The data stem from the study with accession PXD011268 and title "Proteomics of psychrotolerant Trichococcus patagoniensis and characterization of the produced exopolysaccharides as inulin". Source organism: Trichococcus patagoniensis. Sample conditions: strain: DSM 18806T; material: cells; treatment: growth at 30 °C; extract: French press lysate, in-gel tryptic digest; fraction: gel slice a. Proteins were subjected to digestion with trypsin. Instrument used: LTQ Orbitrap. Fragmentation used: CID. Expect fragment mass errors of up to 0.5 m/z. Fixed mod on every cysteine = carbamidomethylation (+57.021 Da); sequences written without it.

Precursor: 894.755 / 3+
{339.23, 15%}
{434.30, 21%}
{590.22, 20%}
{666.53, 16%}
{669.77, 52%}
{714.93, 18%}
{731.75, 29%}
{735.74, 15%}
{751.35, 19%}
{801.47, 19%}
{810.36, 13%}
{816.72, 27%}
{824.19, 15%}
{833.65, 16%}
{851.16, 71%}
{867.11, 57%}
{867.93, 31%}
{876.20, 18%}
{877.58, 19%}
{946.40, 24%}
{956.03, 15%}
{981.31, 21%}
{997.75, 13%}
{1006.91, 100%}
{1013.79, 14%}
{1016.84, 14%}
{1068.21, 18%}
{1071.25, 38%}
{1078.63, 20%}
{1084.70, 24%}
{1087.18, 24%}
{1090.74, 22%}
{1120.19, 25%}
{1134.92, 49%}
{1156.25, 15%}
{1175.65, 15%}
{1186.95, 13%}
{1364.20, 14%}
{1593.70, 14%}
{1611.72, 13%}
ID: ALEEAGVPTISVEDVTGFPEM[Oxidation]M[Oxidation]DGR, high
Modifications: oxidation on M21 and oxidation on M22; Theoretical neutral mass: 2681.2200 Da; Explained intensity: 43%; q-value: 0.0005; Protein match: Bifunctional purine biosynthesis protein PurH (purH, A0A2T5III6); Location: 37-61; Observed mass: 2681.243 Da; Order taken from the database: A1-E4, G6-V7, P8-I10, V12-T16, G17-F18, P19-R25
Labelled peaks: y7 867.11 | y9 1071.25 | y15++ 851.16 | y18++ 1006.91 | y20++ 1084.70 | y21++ 1120.19 | b10 981.31 | b11 1068.21 | b16 1611.72 | y18-H2O++ 997.75 | b16-H2O 1593.70 | y7 M+1 867.93